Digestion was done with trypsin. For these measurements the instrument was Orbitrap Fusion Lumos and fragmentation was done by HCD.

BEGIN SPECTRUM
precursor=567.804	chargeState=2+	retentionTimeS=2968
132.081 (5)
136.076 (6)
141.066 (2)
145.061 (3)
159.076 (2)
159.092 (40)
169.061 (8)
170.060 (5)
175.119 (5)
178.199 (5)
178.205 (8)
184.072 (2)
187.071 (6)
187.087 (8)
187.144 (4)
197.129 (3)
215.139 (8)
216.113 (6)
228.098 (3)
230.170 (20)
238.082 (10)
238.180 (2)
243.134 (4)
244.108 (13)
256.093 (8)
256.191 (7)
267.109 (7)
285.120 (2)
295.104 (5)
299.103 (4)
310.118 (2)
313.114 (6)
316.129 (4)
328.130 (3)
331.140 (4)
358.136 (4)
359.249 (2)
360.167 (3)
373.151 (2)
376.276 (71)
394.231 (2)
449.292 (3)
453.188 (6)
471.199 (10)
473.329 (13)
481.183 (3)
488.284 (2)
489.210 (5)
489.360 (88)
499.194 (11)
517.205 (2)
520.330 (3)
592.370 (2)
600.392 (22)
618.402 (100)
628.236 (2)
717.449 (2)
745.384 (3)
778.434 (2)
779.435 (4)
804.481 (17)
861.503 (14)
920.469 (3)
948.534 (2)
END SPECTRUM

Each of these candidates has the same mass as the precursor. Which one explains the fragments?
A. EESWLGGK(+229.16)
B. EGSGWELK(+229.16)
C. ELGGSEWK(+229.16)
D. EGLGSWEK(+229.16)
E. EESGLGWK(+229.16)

EGSGWELK(+229.16), choice B. b and y ions matched: 1 for A, 8 for B, 3 for C, 4 for D and 1 for E.

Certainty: 0.99
Explained peaks: 145.06 (internal-GS), 159.08 (a2+), 159.09 (Imm-W), 169.06 (b2-H2O+), 187.07 (b2+), 215.14 (internal-EL-CO), 216.11 (internal-GW-CO), 230.17 (cleaved tag), 243.13 (internal-EL), 244.11 (internal-GW), 256.09 (b3-H2O+), 313.11 (b4-H2O+), 316.13 (internal-WE), 331.14 (internal-SGW), 359.25 (y1-NH3+), 373.15 (internal-GWE), 376.28 (y1+), 394.23 (y4-NH3++), 489.21 (a5+), 489.36 (y2+), 499.19 (b5-H2O+), 517.21 (b5+), 600.39 (y3-H2O+), 618.40 (y3+), 628.24 (b6-H2O+), 804.48 (y4+), 861.50 (y5+), 948.53 (y6+)